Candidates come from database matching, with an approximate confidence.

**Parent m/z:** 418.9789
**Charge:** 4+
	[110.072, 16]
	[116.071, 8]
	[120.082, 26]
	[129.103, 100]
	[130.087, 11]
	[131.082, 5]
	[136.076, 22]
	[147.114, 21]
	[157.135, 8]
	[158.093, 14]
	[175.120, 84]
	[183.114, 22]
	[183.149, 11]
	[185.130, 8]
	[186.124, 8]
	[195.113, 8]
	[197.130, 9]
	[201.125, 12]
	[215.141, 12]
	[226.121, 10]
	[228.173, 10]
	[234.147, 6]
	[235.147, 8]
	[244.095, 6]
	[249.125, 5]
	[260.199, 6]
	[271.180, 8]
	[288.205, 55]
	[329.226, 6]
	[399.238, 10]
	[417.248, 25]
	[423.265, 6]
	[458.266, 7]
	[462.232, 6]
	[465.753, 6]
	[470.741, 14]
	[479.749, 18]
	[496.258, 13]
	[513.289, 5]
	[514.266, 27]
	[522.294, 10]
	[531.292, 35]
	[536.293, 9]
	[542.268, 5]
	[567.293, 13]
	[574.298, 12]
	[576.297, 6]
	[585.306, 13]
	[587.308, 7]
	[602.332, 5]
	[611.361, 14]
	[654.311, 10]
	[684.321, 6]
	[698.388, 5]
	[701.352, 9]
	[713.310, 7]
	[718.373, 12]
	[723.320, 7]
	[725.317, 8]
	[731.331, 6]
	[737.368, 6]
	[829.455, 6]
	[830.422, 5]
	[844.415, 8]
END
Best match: KVTEENKELANELR
Confidence: secure, 99%
Not ruled out: none
Mods: none; Chemical formula: C70H121N21O26; Theoretical neutral mass: 1671.8792 Da; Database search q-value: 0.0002; Protein: Thrombospondin-1 (THBS1, P07996); Species: Homo sapiens; Order not fixed by the main ion series: K1-V2
Matched peaks: 157.135 (int. LA-CO) | 158.093 (y(1)-NH3) | 175.120 (y(1)) | 183.114 (int. VT-H2O) | 185.130 (int. LA) | 201.125 (int. VT) | 228.173 (b(2)) | 244.095 (int. EN) | 271.180 (y(2)-NH3) | 288.205 (y(2)) | 329.226 (b(3)) | 399.238 (y(3)-H2O) | 417.248 (y(3)) | 458.266 (b(4)) | 470.741 (b(8)-H2O²⁺) | 479.749 (b(8)²⁺) | 514.266 (y(4)-NH3) | 531.292 (y(4)) | 536.293 (b(9)²⁺) | 585.306 (y(5)-NH3) | 587.308 (b(5)) | 602.332 (y(5)) | 684.321 (b(6)-NH3) | 698.388 (y(6)-NH3) | 701.352 (b(6)) | 829.455 (b(7))

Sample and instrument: Taxonomy: Homo sapiens. Sample details: material: integrin adhesion complexes from keratinocytes; time: 72 h culture; extract: DTBP-crosslinked integrin adhesion complex isolation, in-gel trypsin digestion. The proteins had been digested by trypsin. Measured on Q Exactive HF.